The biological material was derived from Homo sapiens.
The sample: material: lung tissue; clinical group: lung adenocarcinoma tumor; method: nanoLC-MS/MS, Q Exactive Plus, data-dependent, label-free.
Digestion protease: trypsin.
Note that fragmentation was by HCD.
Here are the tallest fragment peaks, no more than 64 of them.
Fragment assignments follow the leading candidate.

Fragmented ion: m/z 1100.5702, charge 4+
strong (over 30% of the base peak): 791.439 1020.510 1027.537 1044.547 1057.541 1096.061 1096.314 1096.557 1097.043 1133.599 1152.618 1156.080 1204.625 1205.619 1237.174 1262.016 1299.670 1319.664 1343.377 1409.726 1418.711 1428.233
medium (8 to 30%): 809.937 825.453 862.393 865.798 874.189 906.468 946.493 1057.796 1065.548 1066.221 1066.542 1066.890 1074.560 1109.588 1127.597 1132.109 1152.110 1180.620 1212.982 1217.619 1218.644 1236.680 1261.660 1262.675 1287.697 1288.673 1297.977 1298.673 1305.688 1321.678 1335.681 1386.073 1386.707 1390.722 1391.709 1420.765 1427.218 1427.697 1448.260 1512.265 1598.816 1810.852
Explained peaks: y6 = 791.439; y7 = 906.468; y8 = 1020.510; y9 = 1133.599; y10 = 1204.625; y11 = 1319.664; y12 = 1418.711; y18^2+ = 1044.547; y20^2+ = 1152.110; y21^2+ = 1217.619; y25^2+ = 1427.697; y28^2+ = 1598.816; y28^3+ = 1066.221; y33^3+ = 1261.660; b8 = 862.393; b10 = 1074.560; b21^2+ = 1156.080; b22^2+ = 1205.619; b29^3+ = 1065.548; precursor-NH3^4+ = 1096.061; precursor-NH3^4+ 13C = 1096.314; precursor-NH3^4+ 13C2 = 1096.557; y20^2+ 13C = 1152.618
First choice: TAAENEFVVLKKDVDAAYMSKVELEAKVDALNDEINFLR isolated at M+1 (probable)
Modified residues: none
Molecular formula: C195H313N49O64S
Intensity explained: 47%
Bonds covered: 16 of 38
From protein: Keratin, type II cytoskeletal 7 (KRT7, P08729)
Protein positions: 188-226
Organism: Homo sapiens
Measured neutral mass: 4398.252 Da (M+1 peak)